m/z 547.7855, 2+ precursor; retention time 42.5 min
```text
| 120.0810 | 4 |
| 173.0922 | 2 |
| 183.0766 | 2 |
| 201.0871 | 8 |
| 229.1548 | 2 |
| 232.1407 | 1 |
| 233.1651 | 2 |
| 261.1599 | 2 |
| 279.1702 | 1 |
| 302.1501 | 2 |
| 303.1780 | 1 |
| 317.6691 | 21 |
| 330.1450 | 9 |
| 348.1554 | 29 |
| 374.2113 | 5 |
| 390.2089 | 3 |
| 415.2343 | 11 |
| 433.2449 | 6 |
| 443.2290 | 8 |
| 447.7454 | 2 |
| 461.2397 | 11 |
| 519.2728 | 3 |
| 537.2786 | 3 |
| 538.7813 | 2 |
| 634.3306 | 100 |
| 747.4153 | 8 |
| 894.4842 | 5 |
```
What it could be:
- EAFLPFSAGR [high]
Modifications: none | Elemental formula: C51H75N13O14 | Theoretical neutral mass: 1093.5556 Da | Cleavages seen: 7 of 9 | Precursor neutral mass: 1093.556 Da
Marked peaks: y2 at 232.1407 | y3 at 303.1780 | y4 at 390.2089 | y5 at 537.2786 | y6 at 634.3306 | y6++ at 317.6691 | y7 at 747.4153 | y7++ at 374.2113 | y8 at 894.4842 | y8++ at 447.7454 | b2 at 201.0871 | b3 at 348.1554 | b4 at 461.2397 | y5-H2O at 519.2728 | b2-H2O at 183.0766 | b3-H2O at 330.1450 | b4-H2O at 443.2290 | a2 at 173.0922 | a4 at 433.2449 | precursor-H2O++ at 538.7813 | FL-CO internal at 233.1651 | FL internal at 261.1599 | immonium F at 120.0810

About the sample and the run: Sample details: run type: standard. Spectra were acquired by HCD fragmentation. Origin: chemical peptide synthesis.